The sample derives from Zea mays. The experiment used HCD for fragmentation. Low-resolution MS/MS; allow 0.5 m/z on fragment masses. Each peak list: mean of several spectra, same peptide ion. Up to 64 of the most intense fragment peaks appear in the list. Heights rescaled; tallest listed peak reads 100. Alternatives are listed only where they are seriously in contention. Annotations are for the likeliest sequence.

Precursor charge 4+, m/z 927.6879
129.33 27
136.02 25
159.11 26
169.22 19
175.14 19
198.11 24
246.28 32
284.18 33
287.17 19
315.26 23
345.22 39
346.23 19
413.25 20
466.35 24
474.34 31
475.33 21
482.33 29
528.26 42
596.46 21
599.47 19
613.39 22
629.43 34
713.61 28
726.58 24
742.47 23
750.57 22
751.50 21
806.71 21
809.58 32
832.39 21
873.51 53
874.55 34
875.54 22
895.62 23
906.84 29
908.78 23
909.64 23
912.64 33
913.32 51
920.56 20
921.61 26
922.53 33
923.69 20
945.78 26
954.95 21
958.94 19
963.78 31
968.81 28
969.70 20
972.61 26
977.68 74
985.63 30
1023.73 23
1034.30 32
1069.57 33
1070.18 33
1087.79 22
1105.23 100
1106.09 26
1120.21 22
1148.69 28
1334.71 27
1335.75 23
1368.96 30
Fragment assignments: {"y4": 482.33, "y5": 629.43, "y6": 742.47, "y7": 873.51, "y8": 972.61, "y13++": 750.57, "b4": 315.26, "b10": 985.63, "b11": 1148.69, "b12": 1334.71, "b17++": 977.68, "b18++": 1034.30, "b19++": 1069.57, "b19+++": 713.61, "b20++": 1105.23, "b25++": 1368.96, "b3-H2O": 198.11, "b7-H2O": 596.46, "y23+++ or b16++": 908.78, "Imm-W": 159.11, "y7 isotope": 874.55, "b12 isotope": 1335.75}
Rank 1: GSAVIADHAYYWPHFTHIAAPADEDVMLFTM(ox)SK (confidence 0.75); alternatively GSAVIADHAYYWPHFTHIAAPADEDVM(ox)LFTMSK (confidence 0.20)
The site of the modification is ambiguous.